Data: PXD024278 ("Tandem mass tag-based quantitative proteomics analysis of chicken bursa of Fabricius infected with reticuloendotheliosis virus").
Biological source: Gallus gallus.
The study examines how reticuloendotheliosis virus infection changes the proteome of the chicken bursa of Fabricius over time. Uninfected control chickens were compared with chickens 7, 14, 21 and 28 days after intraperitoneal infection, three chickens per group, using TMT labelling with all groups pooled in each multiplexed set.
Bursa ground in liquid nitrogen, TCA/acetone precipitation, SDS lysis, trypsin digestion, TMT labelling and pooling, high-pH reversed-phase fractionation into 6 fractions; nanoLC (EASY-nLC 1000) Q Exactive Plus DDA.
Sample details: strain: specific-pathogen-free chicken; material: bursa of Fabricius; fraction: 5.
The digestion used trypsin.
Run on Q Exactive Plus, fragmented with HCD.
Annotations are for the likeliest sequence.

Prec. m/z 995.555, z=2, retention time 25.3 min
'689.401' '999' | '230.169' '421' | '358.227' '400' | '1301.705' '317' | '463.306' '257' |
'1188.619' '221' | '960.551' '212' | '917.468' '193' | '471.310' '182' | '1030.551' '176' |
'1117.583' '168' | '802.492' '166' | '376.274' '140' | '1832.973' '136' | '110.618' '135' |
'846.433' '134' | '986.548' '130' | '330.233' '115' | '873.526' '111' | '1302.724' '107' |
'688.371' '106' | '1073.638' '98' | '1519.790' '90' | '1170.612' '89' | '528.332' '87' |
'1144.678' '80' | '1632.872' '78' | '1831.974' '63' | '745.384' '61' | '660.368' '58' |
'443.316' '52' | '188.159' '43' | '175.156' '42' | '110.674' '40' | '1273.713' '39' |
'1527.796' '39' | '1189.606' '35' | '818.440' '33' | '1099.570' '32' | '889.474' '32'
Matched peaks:
  230.169 tag ion
  330.233 a1
  358.227 b1
  376.274 y1
  443.316 a2
  463.306 y2
  471.310 b2
  528.332 b3
  689.401 y4
  745.384 b5
  802.492 y5
  818.440 a6
  846.433 b6
  873.526 y6
  889.474 a7
  917.468 b7
  960.551 y7
  986.548 p-H2O²⁺
  1030.551 b8
  1073.638 y8
  1099.570 b9-H2O
  1117.583 b9
  1144.678 y9
  1170.612 b10-H2O
  1188.619 b10
  1273.713 a11
  1301.705 b11
  1519.790 y13
  1527.796 b13
  1632.872 y14
Proposed peptides:
1) (+229.16)-QLGC(+57.02)GTALSALPESK(+229.16), probability 99%
PTMs: a TMT 6/10/11-plex tag on the N-terminus, carbamidomethylation on C4 and a TMT 6/10/11-plex tag on K15; Molecular formula: C80[13C]8H150N20[15N]2O27S; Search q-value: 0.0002; Precursor neutral mass: 1989.095 Da; Stretches of unproven order: C4-G5, P12-E13